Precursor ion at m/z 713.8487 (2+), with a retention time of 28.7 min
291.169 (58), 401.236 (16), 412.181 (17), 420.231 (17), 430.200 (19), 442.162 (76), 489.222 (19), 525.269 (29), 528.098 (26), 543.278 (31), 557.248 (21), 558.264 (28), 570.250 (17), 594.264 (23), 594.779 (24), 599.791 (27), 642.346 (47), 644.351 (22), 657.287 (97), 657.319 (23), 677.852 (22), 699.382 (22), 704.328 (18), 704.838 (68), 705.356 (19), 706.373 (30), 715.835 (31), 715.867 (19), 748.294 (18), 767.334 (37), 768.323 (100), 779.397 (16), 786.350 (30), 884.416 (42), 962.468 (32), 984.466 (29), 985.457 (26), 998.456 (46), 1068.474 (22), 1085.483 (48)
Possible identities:
1. LDLSNVQSKC[+47.9847]GSK (85%)
Mods: trioxidation on C10 | Monoisotopic mass: 1425.6770 Da | Precursor mass error: +4.1 ppm | Matched intensity: 57% | Bonds covered: 9 of 12 | Protein match: Microtubule-associated protein tau (MAPT, P10636) | Species: Homo sapiens | Precursor neutral mass: 1425.683 Da | Order not shown by the fragments: L1-D2, G11-K13
Peak labels: y(3) = 291.169; y(4) = 442.162; b(5)-18 = 525.269; b(5) = 543.278; y(5) = 570.250; y(11)^2 = 599.791; b(6) = 642.346; y(6) = 657.287; precursor-18^2 = 704.838; y(7)-18 = 767.334; y(7)-17 = 768.323; y(8) = 884.416; y(9) = 998.456; y(10)-17 = 1068.474; y(10) = 1085.483

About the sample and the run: Sample source (organism): Homo sapiens. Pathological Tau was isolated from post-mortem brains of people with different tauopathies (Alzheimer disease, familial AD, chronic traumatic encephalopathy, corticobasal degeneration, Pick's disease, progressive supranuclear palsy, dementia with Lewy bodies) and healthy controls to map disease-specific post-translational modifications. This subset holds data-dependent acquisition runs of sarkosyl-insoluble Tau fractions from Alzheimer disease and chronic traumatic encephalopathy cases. The enzyme used for digestion was trypsin. The measurements were made on timsTOF Pro.